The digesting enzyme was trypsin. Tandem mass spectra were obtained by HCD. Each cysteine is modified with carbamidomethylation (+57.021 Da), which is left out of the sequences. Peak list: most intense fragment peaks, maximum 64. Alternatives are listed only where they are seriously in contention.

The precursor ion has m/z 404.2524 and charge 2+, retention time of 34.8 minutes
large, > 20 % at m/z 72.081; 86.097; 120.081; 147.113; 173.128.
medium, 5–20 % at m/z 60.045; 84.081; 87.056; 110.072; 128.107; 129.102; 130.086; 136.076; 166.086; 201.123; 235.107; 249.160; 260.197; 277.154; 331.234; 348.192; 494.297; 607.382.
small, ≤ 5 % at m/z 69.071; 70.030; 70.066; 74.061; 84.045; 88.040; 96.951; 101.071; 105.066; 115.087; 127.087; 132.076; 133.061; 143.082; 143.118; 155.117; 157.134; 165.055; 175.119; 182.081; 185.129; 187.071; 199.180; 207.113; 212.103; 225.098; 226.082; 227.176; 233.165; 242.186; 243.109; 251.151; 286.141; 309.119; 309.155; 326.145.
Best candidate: SIIYALK
Match confidence: 50%
Alternative assignments: SILYALK 50%
These differ only by I and L, which have the same mass.
Peaks accounted for (best match): 147.11: y1, 260.20: y2, 331.23: y3, 494.30: y4, 607.38: y5, 201.12: b2, 129.10: y1-18, 130.09: y1-17, 242.19: y2-18, 60.05: a1, 173.13: a2, 157.13: int AL-28, 185.13: int AL, 199.18: int II-28, 207.11: int YA-28, 227.18: int II, 235.11: int YA, 249.16: int IY-28, 277.15: int IY, 348.19: int IYA, 84.08: K-17 immonium, 86.10: L/I immonium, 136.08: Y immonium